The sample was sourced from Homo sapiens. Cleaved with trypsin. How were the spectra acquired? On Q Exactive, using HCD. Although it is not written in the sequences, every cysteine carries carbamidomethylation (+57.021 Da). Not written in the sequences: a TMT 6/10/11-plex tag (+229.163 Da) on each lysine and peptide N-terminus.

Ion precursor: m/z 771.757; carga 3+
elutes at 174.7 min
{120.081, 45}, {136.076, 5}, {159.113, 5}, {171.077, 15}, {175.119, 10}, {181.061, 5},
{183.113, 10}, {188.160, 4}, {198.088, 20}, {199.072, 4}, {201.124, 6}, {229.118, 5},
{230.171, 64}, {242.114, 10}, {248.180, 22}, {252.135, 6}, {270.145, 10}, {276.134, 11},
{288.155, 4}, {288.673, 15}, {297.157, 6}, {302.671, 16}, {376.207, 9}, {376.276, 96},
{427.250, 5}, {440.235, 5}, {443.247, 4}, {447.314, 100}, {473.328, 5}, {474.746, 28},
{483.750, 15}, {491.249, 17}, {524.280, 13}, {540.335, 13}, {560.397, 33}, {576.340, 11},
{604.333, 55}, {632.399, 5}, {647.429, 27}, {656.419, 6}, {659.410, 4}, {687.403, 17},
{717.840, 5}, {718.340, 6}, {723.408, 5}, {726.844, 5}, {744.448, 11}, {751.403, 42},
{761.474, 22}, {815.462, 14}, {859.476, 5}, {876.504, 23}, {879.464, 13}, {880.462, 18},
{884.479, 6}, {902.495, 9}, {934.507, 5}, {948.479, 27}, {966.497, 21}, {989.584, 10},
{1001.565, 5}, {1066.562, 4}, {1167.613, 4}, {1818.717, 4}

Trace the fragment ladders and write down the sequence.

The precursor's neutral mass is 2312.249 Da, given m/z 771.757 and charge 3+.

y ions: C-terminus first, starting mass water plus a proton (19.018):
y1 376.276: +357.258 = K(+229.16)
y2 447.314: +71.038 = A
y3 560.397: +113.083 = L/I
y4 647.429: +87.032 = S
y5 761.474: +114.045 = N
y6 876.504: +115.030 = D
y7 989.584: +113.080 = L/I
From the end of the y ladder to the whole peptide (MH+): 1323.67 = unidentified residues

Here is the b series, read from the N-terminus and starting from a proton (1.007):
b2 491.249: +490.242 = possibly C(+57.02) + T, or M(+15.99) + N, after taking off the terminal +229.16 (order not shown)
b3 604.333: +113.084 = L/I
b4 751.403: +147.070 = F
b5 879.464: +128.061 = Q
b6 966.497: +87.033 = S

The complement of y 989.584 lies 358.18 from b 966.497: unidentified residues

From these steps alone: <gap 490.242>LFQS<gap 358.18>LDNSLAK. Any L could be I.

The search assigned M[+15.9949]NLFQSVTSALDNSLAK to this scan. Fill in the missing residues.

490.242: [+229.1629]-M[+15.9949]N, 490.241 by calculation
358.18: VTSA, 358.185 by calculation
Whole peptide: calculated 2312.245 Da, measured 2312.249.

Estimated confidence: 99%
Ions assigned:
| m/z | ion |
|---|---|
| 120.08 | immonium F |
| 183.11 | int VT-H2O |
| 201.12 | int VT |
| 229.12 | int LD |
| 230.17 | cleaved tag |
| 270.15 | int SVT-H2O |
| 276.13 | int FQ |
| 288.16 | int SVT |
| 376.28 | y1 |
| 427.25 | b2-CH4SO |
| 447.31 | y2 |
| 491.25 | b2 |
| 540.34 | b3-CH4SO |
| 560.40 | y3 |
| 576.34 | a3 |
| 604.33 | b3 |
| 647.43 | y4 |
| 687.40 | b4-CH4SO |
| 723.41 | a4 |
| 744.45 | y5-NH3 |
| 751.40 | b4 |
| 761.47 | y5 |
| 815.46 | b5-CH4SO |
| 859.48 | y6-NH3 |
| 876.50 | y6 |
| 879.46 | b5 |
| 902.50 | b6-CH4SO |
| 948.48 | b6-H2O |
| 966.50 | b6 |
| 989.58 | y7 |
| 1001.57 | b7-CH4SO |